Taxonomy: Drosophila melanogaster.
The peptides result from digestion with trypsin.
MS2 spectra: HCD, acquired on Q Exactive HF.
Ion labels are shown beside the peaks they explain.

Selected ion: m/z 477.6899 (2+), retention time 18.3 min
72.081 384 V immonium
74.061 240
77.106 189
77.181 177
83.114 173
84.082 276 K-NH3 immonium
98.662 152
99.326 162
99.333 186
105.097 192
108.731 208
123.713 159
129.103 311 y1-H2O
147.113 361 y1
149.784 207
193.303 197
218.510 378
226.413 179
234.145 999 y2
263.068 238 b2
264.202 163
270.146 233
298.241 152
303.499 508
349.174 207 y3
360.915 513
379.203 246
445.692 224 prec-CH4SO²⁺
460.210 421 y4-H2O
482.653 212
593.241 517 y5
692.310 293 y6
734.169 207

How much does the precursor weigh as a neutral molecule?
Take the m/z, subtract 1.00728, multiply what remains by 2, and you get 953.365 Da.

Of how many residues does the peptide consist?
Its length is 8 residues.

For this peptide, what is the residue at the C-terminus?
It is lysine (K).

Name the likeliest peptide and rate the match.
M[Oxidation]DVDEDSK, 99%

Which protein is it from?
26S proteasome non-ATPase regulatory subunit 1 (Rpn2, Q9V3P6), residues 869 to 876.